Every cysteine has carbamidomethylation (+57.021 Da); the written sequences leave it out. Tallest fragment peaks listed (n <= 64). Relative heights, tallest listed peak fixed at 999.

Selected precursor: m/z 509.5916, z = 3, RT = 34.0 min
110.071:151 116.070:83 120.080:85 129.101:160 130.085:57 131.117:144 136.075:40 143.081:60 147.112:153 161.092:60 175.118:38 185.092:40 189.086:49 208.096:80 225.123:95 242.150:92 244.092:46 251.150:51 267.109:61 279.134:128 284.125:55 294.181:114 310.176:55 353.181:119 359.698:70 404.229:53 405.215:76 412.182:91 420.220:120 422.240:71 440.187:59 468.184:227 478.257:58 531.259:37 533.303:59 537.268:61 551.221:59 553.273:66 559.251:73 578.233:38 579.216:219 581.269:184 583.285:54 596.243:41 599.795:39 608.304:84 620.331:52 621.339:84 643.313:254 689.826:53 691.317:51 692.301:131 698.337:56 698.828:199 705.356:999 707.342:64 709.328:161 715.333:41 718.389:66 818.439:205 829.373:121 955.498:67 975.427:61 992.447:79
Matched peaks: [(147.11, "y1 +K"), (294.18, "y2 +F"), (422.24, "y3 +Q"), (537.27, "y4 +D"), (608.30, "y5 +A"), (705.36, "y6 +P"), (353.18, "y6 2+"), (818.44, "y7 +L"), (955.50, "y8 +H"), (478.26, "y8 2+"), (599.80, "y10 2+ +NE"), (643.31, "y11 2+ +S"), (707.34, "y12 2+ +Q"), (242.15, "b2 +LQ"), (709.33, "b6"), (553.27, "b10 2+"), (129.10, "y1-H2O"), (130.09, "y1-NH3"), (404.23, "y3-H2O"), (405.22, "y3-NH3"), (698.34, "y12-H2O 2+"), (698.83, "y12-NH3 2+"), (225.12, "b2-NH3"), (691.32, "b6-H2O"), (692.30, "b6-NH3"), (244.09, "internal NE"), (251.15, "internal HL"), (267.11, "internal EH"), (284.13, "internal PAD"), (412.18, "internal PADQ"), (468.18, "internal SNEH"), (559.25, "internal PADQF"), (110.07, "H immonium"), (120.08, "F immonium")]
ID: LQSNEHLPADQFK (confidence 99%)
Modified residues: none
Chemical formula: C67H103N19O22
Theoretical neutral mass: 1525.7525 Da
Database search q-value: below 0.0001

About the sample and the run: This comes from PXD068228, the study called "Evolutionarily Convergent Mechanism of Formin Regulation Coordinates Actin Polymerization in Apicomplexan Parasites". Derived from Toxoplasma gondii ME49. The sample: strain: ME49; extract: in-gel tryptic digest. Protease for the digest: trypsin. The instrument was Orbitrap Eclipse.